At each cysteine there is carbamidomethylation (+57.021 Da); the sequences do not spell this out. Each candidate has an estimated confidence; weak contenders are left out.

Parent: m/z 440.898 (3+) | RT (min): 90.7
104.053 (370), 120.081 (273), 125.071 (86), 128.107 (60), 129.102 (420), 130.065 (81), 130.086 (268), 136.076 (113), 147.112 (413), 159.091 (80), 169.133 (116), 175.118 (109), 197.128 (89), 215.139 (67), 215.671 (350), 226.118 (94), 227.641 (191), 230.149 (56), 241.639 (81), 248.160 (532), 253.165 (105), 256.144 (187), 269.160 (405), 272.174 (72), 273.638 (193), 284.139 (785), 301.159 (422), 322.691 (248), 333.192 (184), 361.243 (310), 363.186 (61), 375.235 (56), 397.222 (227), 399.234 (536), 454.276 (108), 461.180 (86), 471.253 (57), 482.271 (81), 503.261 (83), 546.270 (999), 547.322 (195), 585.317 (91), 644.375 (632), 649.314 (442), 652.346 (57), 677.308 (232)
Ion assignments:
m/z 147.112: y(1) +K
m/z 248.160: y(2) +T
m/z 361.243: y(3) +I
m/z 547.322: y(4) +W
m/z 644.375: y(5) +P
m/z 322.691: y(5)++
m/z 399.234: b(3) +LRE
m/z 546.270: b(4) +M(+15.99)
m/z 273.638: b(4)++
m/z 677.308: b(5) +M
m/z 129.102: y(1)-H2O
m/z 130.086: y(1)-NH3
m/z 230.149: y(2)-H2O
m/z 253.165: b(2)-NH3
m/z 482.271: b(4)-CH4SO
m/z 649.314: a(5)
m/z 197.128: int. IT-H2O
m/z 215.139: int. IT
m/z 256.144: int. PW-CO
m/z 284.139: int. PW
m/z 397.222: int. PWI
m/z 104.053: imm. M
m/z 159.091: imm. W
Sequence: LREM(+15.99)MPWITK (firm)
Modifications: oxidation on M4; Calculated monoisotopic mass: 1319.6730 Da; Matched intensity: 70%; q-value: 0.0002; Source protein: Ketol-acid reductoisomerase (NADP(+)) (ilvC, B9LA88); Residues: 321-330; Precursor neutral mass: 1319.672 Da; Order not shown by the fragments: L1-E3

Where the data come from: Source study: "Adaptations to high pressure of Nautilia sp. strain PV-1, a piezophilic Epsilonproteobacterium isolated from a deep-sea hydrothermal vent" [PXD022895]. Taxonomy: Nautilia sp. PV-1. Sample details: strain: PV-1; material: cells; genome: NZ_CP026530. Cleaved with trypsin. Mass spectrometer used: Q Exactive HF.